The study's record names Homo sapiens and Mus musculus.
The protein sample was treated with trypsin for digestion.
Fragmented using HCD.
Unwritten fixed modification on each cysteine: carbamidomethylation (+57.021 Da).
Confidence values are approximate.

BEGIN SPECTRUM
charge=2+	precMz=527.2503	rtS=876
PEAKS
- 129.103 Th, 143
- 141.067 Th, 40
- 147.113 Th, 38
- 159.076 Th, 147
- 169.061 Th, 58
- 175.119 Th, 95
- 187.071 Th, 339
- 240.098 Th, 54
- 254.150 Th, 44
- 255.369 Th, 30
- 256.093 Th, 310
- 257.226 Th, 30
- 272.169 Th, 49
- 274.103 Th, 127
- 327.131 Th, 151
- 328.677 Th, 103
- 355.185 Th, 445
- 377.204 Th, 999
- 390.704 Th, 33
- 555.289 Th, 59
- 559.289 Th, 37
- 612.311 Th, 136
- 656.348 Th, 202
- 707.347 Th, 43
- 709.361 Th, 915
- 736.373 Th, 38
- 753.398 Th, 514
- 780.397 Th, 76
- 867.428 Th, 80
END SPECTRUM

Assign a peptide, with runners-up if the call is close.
{"DASAPGGPPER": "secure, 99%"}

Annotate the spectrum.
709.361 is y7; 355.185 is y7(2+); 187.071 is b2; 256.093 is b3-H2O; 327.131 is b4-H2O; 159.076 is a2; 612.311 is y6; 274.103 is b3; 175.119 is y1; 867.428 is y9; 780.397 is y8; 555.289 is y5; 169.061 is b2-H2O; 390.704 is y8(2+)